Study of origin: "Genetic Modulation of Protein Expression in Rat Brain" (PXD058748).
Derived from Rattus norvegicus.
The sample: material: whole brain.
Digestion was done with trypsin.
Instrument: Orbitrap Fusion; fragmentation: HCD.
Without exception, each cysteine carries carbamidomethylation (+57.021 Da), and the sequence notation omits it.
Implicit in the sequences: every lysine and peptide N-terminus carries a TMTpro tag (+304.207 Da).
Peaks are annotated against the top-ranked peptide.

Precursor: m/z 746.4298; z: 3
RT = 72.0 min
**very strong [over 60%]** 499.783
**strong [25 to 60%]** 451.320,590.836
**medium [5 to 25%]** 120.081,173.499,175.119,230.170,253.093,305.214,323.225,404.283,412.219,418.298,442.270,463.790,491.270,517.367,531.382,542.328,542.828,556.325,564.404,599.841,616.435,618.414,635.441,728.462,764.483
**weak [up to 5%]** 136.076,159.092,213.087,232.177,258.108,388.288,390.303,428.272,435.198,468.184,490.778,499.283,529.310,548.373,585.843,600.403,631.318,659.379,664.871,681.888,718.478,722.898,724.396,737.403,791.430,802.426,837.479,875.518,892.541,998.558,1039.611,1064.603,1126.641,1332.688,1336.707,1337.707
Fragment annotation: 451.320 y1; 564.404 y2; 635.441 y3; 764.483 y4; 892.541 y5; 1039.611 y6; 1126.641 y7; 418.298 b1; 531.382 b2; 618.414 b3; 442.270 b5++; 998.558 b6; 499.783 b6++; 556.325 b7++; 599.841 b8++; 737.403 b10++; 875.518 y5-NH3; 600.403 b3-H2O; 728.462 b4-H2O; 490.778 b6-H2O++; 491.270 b6-NH3++; 590.836 b8-H2O++; 390.303 a1; 253.093 int. HD; 258.108 int. QE; 468.184 int. SQHD; 120.081 imm. F; 305.214 intact tag
Best match: LLSQHDISFQEALK
Confidence in the match: confident
PTMs: only the fixed ones
Elemental formula: C89[13C]14H167N21[15N]4O29
Precursor error: -1.6 ppm
Share of listed intensity explained: 69%
Bonds covered: 12 of 13
Protein match: 2',5'-phosphodiesterase 12 (Pde12, Q6AXQ5)
Residues: 392-405
Organism: Rattus norvegicus
Neutral mass: 2236.268 Da